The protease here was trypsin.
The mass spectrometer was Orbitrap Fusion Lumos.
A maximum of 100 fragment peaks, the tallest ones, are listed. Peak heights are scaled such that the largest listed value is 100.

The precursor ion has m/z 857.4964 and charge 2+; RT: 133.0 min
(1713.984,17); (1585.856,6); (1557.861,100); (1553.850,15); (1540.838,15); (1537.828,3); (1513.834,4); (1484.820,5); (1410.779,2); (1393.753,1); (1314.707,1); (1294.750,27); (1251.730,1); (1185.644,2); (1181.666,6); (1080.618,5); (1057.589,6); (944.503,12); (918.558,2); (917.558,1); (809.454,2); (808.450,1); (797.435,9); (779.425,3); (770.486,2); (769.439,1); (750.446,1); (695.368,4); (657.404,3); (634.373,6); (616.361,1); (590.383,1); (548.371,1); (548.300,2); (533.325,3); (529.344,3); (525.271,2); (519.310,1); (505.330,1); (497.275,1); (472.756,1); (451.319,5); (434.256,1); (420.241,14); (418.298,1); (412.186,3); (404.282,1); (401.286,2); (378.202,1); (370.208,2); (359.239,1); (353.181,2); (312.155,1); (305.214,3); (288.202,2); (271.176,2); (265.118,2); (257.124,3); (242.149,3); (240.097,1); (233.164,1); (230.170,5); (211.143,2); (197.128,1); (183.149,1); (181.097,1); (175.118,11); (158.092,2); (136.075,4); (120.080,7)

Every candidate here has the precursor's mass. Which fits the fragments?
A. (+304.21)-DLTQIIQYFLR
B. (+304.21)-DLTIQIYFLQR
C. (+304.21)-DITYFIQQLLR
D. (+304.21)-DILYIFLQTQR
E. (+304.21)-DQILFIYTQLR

It is C, (+304.21)-DITYFIQQLLR. b and y ions with a match: 8 for A, 7 for B, 17 for C, 5 for D and 5 for E.

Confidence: 99%
Annotation: 1294.75 y10; 1713.98 p; 420.24 b1; 944.50 b5; 175.12 y1; 797.44 b4; 120.08 immonium F; 1057.59 b6; 1181.67 y9; 634.37 b3; 1080.62 y8; 136.08 immonium Y; 305.21 whole tag; 779.43 b4-H2O; 533.33 b2; 657.40 y5; 412.19 internal TYF; 529.34 y4; 770.49 y6; 271.18 y2-NH3; 1185.64 b7; 401.29 y3; 158.09 y1-NH3; 288.20 y2; 370.21 internal IQQ; 525.27 internal ITYF; 616.36 b3-H2O; 917.56 y7; 769.44 a4; 378.20 internal ITY; 505.33 a2